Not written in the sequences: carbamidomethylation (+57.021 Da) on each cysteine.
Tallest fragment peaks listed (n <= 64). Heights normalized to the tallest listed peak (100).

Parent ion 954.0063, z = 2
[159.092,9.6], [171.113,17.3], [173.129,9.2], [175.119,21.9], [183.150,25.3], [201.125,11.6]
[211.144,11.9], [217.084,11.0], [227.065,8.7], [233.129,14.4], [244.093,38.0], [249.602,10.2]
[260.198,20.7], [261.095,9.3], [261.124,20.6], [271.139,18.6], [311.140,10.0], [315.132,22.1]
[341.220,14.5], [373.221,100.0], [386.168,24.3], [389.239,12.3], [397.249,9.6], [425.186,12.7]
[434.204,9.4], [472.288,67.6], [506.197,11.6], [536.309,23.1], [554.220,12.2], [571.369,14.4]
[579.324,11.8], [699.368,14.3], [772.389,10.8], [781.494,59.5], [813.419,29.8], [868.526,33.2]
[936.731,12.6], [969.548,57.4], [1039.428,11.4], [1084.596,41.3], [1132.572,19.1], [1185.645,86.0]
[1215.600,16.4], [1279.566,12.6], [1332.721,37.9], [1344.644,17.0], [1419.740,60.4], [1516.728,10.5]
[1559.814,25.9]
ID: GLIGM(+15.99)SFTN(+0.98)TSPLVVPTR (very likely)
PTMs: oxidation on M5 and deamidation on N9
Molecular formula: C84H139N21O27S
Bond coverage: 11 of 17
Order not shown by the fragments: G1-L2, I3-G4, N9-T10, P12-V14, P16-T17
Peaks accounted for: {"b2": 171.11, "y1": 175.12, "PL-CO internal": 183.15, "PL internal": 211.14, "TN(+0.98) internal": 217.08, "b4": 341.22, "y3": 373.22, "y4": 472.29, "y7": 781.49, "y8": 868.53, "y10": 1084.60, "y11": 1185.65, "y12": 1332.72, "y13": 1419.74, "y15-CH4SO": 1559.81}

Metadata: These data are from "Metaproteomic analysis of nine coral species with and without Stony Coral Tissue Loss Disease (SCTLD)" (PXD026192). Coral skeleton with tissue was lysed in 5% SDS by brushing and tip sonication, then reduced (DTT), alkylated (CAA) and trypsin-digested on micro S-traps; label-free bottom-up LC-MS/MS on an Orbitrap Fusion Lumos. Proteins were proteolysed with trypsin. The instrument was Orbitrap Fusion Lumos.